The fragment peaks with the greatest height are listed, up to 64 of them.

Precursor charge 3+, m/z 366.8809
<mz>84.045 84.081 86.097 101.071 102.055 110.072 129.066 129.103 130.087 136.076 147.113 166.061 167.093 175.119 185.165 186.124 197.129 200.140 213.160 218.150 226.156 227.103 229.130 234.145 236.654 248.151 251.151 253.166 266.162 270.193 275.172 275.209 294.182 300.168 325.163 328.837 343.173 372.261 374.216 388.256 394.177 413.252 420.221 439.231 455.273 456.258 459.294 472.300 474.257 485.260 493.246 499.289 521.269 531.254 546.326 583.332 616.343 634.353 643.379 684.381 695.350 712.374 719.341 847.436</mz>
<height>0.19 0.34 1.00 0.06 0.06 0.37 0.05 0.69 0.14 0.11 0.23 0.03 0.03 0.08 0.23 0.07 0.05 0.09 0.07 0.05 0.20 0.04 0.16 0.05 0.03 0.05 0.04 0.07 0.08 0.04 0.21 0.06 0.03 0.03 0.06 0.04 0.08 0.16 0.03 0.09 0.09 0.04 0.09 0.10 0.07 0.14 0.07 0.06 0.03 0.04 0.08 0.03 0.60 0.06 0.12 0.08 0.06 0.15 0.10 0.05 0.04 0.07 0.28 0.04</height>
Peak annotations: imm K-NH3 at 84.081 | imm L/I at 86.097 | y1-H2O at 129.103 | y1-NH3 at 130.087 | y1 at 147.113 | a2 at 200.140 | y2 at 275.209 | y3 at 372.261 | y4 at 459.294 | y5 at 546.326 | y6 at 643.379
Sequence: [+42.0106]-GKN[+0.9840]LPSSPKK [0.50]; else [+42.0106]-GKNLPSSPKK via the M+1 peak [0.40]

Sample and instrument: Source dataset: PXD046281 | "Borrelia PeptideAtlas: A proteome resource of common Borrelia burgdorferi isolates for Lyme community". The analysed material came from Borreliella burgdorferi. Recorded for this sample: run type: fraction series; strain: B31-5A4; extract: total proteome, high pH reversed-phase fractionation; fraction: fraction 3.